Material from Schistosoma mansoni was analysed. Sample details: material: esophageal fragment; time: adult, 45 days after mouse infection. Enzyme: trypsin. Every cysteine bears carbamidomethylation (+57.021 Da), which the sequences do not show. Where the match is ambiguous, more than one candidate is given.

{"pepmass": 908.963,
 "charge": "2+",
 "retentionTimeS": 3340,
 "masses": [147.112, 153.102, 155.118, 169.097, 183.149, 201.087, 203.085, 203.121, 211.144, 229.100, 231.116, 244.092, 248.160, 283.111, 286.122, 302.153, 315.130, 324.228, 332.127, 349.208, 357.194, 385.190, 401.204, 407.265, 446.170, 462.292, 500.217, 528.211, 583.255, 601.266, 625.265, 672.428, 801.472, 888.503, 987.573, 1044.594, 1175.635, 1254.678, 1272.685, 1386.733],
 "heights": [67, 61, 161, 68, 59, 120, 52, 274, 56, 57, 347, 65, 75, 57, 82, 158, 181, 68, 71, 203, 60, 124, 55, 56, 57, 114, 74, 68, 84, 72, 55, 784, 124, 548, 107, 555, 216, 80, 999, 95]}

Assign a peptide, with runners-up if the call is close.
VMAENPMGVSEPLLTTK
Assignment confidence: 99%
Alternative assignments: none found

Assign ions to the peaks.
147.11 is y1, 183.15 is internal PL-CO, 201.09 is internal AE, 203.09 is internal MA, 203.12 is a2, 211.14 is internal PL, 229.10 is internal PM, 231.12 is b2, 244.09 is internal EN, 248.16 is y2, 286.12 is internal PMG, 302.15 is b3, 315.13 is internal AEN, 324.23 is internal PLL, 332.13 is internal MAE, 349.21 is y3, 385.19 is internal PMGV, 446.17 is internal MAEN, 462.29 is y4, 528.21 is b5-NH3, 601.27 is internal PMGVSE, 625.27 is b6-NH3, 672.43 is y6, 801.47 is y7, 888.50 is y8, 987.57 is y9, 1044.59 is y10, 1175.64 is y11, 1254.68 is y12-H2O, 1272.69 is y12, 1386.73 is y13

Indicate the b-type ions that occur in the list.
b2 and b3.